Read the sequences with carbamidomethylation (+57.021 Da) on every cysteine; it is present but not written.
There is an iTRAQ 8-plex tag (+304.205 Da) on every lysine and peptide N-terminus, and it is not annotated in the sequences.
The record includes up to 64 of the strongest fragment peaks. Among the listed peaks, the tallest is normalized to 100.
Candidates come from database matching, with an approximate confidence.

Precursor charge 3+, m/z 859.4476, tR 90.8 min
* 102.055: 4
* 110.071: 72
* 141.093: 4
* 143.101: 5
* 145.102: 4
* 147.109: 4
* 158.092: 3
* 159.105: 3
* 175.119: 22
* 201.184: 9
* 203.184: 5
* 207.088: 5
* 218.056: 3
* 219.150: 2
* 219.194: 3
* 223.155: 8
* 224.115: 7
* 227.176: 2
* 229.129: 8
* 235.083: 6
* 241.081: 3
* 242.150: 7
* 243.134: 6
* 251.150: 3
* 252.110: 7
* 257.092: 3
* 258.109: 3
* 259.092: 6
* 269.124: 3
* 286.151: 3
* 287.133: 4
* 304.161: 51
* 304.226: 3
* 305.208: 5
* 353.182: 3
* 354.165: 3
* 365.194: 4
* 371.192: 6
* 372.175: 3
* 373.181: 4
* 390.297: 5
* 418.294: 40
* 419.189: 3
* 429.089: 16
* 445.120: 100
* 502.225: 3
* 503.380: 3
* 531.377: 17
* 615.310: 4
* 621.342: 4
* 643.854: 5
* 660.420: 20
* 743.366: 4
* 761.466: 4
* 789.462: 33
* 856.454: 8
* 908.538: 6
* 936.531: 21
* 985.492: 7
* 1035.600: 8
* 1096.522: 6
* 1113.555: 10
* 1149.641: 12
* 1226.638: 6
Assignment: LLEEFVNHIQELQIM[Oxidation]DER
Certainty: 0.99
Calculated monoisotopic mass: 2575.3259 Da | Error: -1.9 ppm | Bonds covered: 11 of 17 | Protein: Exocyst complex component 5 (Exoc5, P97878) | Residues: 42-59 | Precursor neutral mass: 2575.321 Da | Order not fixed by the main ion series: I9-M15
Matched peaks:
E immonium: 102.055
H immonium: 110.071
y_1-NH3: 158.092
y_1: 175.119
internal-HI-CO: 223.155
internal-NH-CO: 224.115
internal-EE-H2O: 241.081
internal-IQ: 242.150
internal-LE: 243.134
internal-HI: 251.150
internal-NH: 252.110
internal-QE: 258.109
internal-EE: 259.092
y_2-H2O: 286.151
y_2-NH3: 287.133
y_2: 304.161
cleaved tag: 305.208
internal-IQE-H2O: 353.182
internal-LEE-H2O: 354.165
internal-NHI: 365.194
internal-IQE: 371.192
internal-LEE: 372.175
a_1: 390.297
b_1: 418.294
y_3: 419.189
y_4-CH4SO: 502.225
a_2: 503.380
b_2: 531.377
y_5-CH4SO: 615.310
b_8++: 643.854
b_3: 660.420
y_6-CH4SO: 743.366
a_4: 761.466
b_4: 789.462
y_7-CH4SO: 856.454
a_5: 908.538
b_5: 936.531
y_8-CH4SO: 985.492
b_6: 1035.600
y_9-CH4SO: 1113.555
b_7: 1149.641
y_10-CH4SO: 1226.638

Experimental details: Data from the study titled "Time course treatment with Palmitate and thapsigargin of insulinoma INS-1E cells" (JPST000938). Organism(s): Rattus rattus. Experimental condition: material: INS-1E insulinoma cells; strain: INS-1E. The proteins had been digested by trypsin. Setup: LTQ Orbitrap Velos, HCD.